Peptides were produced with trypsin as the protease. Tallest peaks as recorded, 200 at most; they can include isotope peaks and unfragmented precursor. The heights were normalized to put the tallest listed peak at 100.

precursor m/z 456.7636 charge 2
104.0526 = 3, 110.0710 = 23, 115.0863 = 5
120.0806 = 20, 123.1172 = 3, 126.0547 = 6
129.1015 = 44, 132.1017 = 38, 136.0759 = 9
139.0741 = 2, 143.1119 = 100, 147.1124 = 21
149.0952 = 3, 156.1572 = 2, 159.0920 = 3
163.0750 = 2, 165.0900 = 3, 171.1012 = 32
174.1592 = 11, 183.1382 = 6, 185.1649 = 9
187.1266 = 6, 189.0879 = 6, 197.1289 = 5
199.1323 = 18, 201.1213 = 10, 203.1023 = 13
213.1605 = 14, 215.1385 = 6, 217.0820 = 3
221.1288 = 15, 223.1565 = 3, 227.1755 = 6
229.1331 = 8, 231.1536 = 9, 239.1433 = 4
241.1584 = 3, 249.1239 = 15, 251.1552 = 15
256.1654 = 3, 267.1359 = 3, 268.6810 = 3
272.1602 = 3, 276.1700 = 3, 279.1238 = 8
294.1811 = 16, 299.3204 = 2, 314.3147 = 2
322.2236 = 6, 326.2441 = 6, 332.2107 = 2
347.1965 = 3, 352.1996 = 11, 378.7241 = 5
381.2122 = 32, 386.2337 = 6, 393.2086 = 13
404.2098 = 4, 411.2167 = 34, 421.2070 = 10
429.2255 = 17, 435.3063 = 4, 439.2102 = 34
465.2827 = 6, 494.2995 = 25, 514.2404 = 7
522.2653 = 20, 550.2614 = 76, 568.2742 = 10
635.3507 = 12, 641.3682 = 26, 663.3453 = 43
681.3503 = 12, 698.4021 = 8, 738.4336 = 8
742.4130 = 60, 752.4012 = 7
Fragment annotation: y1 +K at 147.11, y2 +F at 294.18, y3 +S at 381.21, y4 +L at 494.30, y5 +F at 641.37, y6 +T at 742.41, b3 +AVT at 272.16, y1-H2O at 129.10, y2-H2O at 276.17, y4-NH3++ at 239.14, imm. F at 120.08
Shortlist:
1) AVTFLSFK	0.99
Mods: none
Molecular formula: C45H69N9O11
Calculated mass: 911.5117 Da
Matched intensity: 24%
Bonds covered: 6 of 7
Measured neutral mass: 911.513 Da